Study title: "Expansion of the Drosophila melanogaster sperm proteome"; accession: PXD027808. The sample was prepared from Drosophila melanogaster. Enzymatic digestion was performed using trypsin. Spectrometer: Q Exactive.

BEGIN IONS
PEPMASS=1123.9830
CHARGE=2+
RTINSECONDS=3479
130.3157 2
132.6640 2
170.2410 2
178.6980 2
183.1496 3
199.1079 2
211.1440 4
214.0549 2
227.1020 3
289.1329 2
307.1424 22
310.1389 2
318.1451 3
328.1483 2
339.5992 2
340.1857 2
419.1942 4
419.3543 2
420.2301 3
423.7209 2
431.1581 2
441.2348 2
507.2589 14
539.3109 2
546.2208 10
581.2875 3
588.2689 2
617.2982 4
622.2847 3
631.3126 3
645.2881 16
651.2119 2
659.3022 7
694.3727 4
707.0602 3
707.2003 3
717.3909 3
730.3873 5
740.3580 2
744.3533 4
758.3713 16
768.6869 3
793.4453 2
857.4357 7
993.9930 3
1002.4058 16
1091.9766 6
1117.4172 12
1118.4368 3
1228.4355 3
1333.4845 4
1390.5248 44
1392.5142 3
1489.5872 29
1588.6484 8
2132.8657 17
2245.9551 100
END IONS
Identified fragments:
183.1496	a2
199.1079	internal PE-28
211.1440	b2
227.1020	internal PE
289.1329	y2-18
307.1424	y2
310.1389	internal PET-18
318.1451	internal M[+15.9949]AV
328.1483	internal PET
340.1857	b3
419.1942	internal TM[+15.9949]AV
420.2301	y3
441.2348	b4
507.2589	y4
546.2208	internal PETM[+15.9949]A
588.2689	b5
622.2847	y5
631.3126	a6
645.2881	internal PETM[+15.9949]AV
659.3022	b6
694.3727	b7-64
740.3580	b7-18
758.3713	b7
793.4453	b8-64
857.4357	b8
1002.4058	y8
1091.9766	precursor-64^2+
1117.4172	y9
1333.4845	y11
1390.5248	y12
1489.5872	y13
1588.6484	y14
Proposed sequence: IPETM[+15.9949]AVVGSEN[+0.9840]GC[+57.0215]YDSIC[+57.0215]K
Estimated probability: 99%
Mods: oxidation on M5, deamidation on N12, carbamidomethylation on C14 and carbamidomethylation on C19; Calculated mass: 2245.9541 Da; Precursor mass error: -1.2 ppm; Explained intensity: 60%; Bonds covered: 14 of 19; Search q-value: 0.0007; From protein: AT18705p (NEST:bs17h08, Q9V3G9); Position in protein: 64-83; Protein's organism: Drosophila melanogaster; Residues whose order the peaks leave open: I1-P2, S10-E11, G13-Y15, C19-K20